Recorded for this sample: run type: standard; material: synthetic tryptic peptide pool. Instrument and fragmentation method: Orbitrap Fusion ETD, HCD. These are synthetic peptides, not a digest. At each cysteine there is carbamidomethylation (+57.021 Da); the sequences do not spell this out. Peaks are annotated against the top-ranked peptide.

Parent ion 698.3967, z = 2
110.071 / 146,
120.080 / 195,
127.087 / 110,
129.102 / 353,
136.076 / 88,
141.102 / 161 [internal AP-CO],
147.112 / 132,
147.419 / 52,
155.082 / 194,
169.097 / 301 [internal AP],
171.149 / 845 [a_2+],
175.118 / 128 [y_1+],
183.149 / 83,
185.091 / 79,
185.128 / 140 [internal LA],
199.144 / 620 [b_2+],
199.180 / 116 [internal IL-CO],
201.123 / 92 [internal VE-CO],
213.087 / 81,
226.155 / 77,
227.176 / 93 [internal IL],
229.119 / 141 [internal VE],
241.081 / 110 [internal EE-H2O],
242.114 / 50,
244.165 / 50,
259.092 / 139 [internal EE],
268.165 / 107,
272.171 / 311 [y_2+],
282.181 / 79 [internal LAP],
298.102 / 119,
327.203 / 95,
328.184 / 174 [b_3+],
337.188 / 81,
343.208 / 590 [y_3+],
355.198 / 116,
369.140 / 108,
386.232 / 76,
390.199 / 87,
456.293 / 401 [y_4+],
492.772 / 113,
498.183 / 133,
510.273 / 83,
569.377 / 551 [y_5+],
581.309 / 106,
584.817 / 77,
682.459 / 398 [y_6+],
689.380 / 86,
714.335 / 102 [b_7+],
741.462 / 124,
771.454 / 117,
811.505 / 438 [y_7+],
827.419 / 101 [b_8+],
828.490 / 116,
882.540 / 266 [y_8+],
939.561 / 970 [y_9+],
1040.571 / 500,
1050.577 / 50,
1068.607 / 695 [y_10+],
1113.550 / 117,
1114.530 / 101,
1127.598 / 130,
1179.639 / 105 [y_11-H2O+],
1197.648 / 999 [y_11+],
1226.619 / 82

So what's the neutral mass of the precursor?
1394.779 Da, calculated as (m/z − 1.00728) × 2.

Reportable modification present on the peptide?
None.

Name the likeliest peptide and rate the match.
VVEEGAEILLAPR (0.99)

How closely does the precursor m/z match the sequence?
Expected m/z 698.3957; deviation +1.4 ppm.

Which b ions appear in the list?
b2, b3, b7 and b8.

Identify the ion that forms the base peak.
m/z 1197.648 is due to y_11+, that is, the last 11 residues (EEGAEILLAPR), charge 1+.